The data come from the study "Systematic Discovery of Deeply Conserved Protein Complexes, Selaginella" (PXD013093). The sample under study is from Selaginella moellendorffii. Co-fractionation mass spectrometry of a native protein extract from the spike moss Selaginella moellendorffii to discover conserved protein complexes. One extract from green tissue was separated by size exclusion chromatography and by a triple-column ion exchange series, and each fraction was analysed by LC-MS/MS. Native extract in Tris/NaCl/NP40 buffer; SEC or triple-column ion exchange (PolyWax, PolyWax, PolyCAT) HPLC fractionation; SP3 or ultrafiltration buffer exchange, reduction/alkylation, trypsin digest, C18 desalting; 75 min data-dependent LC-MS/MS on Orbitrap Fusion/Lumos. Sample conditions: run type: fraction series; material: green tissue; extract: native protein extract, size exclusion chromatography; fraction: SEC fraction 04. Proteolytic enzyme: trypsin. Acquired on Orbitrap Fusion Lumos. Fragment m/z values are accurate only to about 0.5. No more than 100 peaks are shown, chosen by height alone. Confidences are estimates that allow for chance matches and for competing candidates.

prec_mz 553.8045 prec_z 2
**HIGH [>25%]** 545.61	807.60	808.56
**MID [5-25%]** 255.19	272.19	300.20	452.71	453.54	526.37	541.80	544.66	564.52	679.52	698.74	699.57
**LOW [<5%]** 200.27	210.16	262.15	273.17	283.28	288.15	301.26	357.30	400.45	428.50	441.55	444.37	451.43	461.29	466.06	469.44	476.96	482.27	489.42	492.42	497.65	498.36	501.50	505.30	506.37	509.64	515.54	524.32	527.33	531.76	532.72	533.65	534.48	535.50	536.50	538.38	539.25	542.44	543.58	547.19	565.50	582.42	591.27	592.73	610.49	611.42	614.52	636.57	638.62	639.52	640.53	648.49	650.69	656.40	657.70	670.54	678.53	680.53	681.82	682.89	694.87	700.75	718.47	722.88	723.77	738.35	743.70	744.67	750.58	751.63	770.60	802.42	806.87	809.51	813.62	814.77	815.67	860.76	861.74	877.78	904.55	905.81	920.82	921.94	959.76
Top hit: WIGADLYLR
Estimated confidence: high, 99%
Alternative assignments: none found
Bond coverage: 5 of 8
Source protein: phosphoenolpyruvate carboxylase (SELMODRAFT_443218, D8RZK7)
Order taken from the database: W1-I2, Y7-R9
Peaks accounted for:
272.19  a2
300.20  b2
428.50  b4
451.43  y3
526.37  b5-NH3
527.33  b5-NH3 isotope
544.66  precursor-H2O++
564.52  y4
565.50  y4 isotope
656.40  b6
679.52  y5
680.53  y5 isotope
750.58  y6
751.63  y6 isotope
807.60  y7
808.56  y7 isotope